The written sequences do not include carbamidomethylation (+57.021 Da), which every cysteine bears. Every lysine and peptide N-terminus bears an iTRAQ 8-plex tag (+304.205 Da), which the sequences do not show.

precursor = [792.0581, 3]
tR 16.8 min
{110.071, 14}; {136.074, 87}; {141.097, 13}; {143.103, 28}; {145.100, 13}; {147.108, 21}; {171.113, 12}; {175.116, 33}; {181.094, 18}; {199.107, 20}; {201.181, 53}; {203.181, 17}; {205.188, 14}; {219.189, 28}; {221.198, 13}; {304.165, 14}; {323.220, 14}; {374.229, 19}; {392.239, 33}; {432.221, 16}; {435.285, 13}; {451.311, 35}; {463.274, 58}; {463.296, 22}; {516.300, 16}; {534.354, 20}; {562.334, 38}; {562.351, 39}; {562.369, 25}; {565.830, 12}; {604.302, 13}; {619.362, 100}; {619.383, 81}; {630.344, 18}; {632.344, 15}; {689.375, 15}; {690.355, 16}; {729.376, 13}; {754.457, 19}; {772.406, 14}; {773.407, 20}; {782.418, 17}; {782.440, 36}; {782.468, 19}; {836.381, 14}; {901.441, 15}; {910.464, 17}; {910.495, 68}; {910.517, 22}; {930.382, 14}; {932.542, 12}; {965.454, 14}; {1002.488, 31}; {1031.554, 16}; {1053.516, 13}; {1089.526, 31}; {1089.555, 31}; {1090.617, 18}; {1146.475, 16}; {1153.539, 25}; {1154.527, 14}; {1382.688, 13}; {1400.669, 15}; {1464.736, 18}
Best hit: SAVGYQPTLSTEM[Oxidation]GSLQER
ID confidence: 99%
Close rivals: nothing close
Calculated mass: 2373.1789 Da; Explained intensity: 40%; Bond coverage: 12 of 18; Precursor neutral mass: 2373.152 Da; Termini: one end was not made by the enzyme
Peaks accounted for: 136.074 = imm Y | 175.116 = y1 | 304.165 = y2 | 392.239 = b1 | 432.221 = y3 | 435.285 = a2 | 463.274 = b2 | 534.354 = a3 | 562.351 = b3 | 619.362 = b4 | 632.344 = y5 | 782.440 = b5 | 836.381 = y7 | 901.441 = y8-CH4SO | 910.495 = b6 | 965.454 = y8 | 1002.488 = y9-CH4SO | 1089.526 = y10-CH4SO

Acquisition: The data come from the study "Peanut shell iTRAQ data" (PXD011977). Organism: Arachis hypogaea. The proteins had been digested by trypsin. Recorded on TripleTOF 5600.